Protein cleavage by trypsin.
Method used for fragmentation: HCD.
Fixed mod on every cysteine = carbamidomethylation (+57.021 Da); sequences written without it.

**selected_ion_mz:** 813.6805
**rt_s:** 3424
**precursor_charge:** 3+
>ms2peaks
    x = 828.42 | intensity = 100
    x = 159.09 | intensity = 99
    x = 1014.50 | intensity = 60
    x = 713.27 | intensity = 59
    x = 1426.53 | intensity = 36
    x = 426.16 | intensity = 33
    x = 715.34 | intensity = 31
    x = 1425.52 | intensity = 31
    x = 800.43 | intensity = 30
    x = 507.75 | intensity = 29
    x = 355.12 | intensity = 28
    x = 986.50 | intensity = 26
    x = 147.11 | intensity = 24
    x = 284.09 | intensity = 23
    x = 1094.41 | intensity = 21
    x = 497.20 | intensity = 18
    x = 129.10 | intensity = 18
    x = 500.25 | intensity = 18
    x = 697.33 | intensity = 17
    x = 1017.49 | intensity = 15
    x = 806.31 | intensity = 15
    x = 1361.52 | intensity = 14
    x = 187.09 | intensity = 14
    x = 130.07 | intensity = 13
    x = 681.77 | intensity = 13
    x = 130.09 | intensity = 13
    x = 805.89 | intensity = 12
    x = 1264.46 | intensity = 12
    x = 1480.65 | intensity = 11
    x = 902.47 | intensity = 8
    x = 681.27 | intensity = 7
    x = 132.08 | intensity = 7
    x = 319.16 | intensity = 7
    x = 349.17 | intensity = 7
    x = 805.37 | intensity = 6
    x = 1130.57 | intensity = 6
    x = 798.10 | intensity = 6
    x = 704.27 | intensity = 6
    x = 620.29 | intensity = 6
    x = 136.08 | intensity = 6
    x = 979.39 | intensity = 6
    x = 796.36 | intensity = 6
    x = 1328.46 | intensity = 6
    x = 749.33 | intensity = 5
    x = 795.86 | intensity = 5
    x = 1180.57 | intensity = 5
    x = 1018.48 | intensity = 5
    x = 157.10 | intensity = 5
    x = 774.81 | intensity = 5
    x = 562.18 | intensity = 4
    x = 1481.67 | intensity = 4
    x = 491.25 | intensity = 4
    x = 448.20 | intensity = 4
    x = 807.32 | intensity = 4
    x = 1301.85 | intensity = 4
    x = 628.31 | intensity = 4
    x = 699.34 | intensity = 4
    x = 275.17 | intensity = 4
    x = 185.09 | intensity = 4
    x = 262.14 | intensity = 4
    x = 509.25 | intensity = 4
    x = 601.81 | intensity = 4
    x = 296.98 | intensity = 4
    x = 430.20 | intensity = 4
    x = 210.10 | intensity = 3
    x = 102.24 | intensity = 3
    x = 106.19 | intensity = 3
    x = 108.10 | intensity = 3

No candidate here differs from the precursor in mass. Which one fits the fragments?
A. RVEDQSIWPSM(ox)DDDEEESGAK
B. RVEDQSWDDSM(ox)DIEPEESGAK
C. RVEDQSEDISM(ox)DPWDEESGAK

A
How many b and y ions match? 16 for A, 7 for B and 8 for C.

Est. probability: 0.99
Peak assignments: y1-H2O+ (129.10) | y1-NH3+ (130.09) | y1+ (147.11) | PS-CO internal (157.10) | immonium W (159.09) | PS internal (185.09) | y3+ (275.17) | b6-H2O++ (349.17) | y5+ (491.25) | b4+ (500.25) | b8++ (507.75) | PSM(ox)DD internal (562.18) | y6+ (620.29) | b5+ (628.31) | y13-CH4SO++ (681.27) | b6-H2O+ (697.33) | y13-H2O++ (704.27) | y13++ (713.27) | b6+ (715.34) | y7+ (749.33) | a7+ (800.43) | y14++ (806.31) | b7+ (828.42) | y9+ (979.39) | a8+ (986.50) | b8+ (1014.50) | y10+ (1094.41) | b10-H2O+ (1180.57) | y13+ (1425.52) | y13+ isotope (1426.53)